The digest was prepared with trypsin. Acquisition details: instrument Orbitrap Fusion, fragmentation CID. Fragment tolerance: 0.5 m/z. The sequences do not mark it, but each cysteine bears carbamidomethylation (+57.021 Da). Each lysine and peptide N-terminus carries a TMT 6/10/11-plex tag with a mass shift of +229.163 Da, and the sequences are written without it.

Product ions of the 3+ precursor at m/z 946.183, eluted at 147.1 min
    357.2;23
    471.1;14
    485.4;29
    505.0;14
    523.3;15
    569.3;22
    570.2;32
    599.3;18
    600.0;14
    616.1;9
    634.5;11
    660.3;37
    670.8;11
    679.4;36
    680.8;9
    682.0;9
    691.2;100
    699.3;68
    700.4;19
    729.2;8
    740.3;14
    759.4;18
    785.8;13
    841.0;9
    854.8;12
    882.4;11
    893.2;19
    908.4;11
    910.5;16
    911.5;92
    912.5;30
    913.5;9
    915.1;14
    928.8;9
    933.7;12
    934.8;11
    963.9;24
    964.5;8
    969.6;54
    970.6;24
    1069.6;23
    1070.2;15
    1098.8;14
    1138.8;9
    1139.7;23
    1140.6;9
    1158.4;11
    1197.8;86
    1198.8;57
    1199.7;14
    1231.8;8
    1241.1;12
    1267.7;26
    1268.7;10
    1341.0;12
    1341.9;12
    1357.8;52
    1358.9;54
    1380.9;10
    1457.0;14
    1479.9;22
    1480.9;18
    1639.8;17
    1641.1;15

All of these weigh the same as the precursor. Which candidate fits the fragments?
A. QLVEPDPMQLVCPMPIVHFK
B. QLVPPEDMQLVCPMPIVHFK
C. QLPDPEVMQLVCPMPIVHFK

Choose A, QLVEPDPMQLVCPMPIVHFK.

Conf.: 0.99
Ions assigned: 485.4: y6++, 523.3: y2+, 570.2: b3+, 660.3: y3+, 679.4: y9++, 691.2: b10++, 699.3: b4+, 700.4: b4+ M+1, 729.2: y10++, 740.3: b11++, 759.4: y4+, 785.8: y11++, 911.5: b6+, 912.5: b6+ M+1, 915.1: y13++, 963.9: y14++, 969.6: y6+, 970.6: y6+ M+1, 1069.6: y16++, 1139.7: b8+, 1140.6: b8+ M+1, 1197.8: y8+, 1198.8: y8+ M+1, 1267.7: b9+, 1268.7: b9+ M+1, 1357.8: y9+, 1358.9: y9+ M+1, 1380.9: b10+, 1457.0: y10+, 1479.9: b11+, 1480.9: b11+ M+1, 1639.8: b12+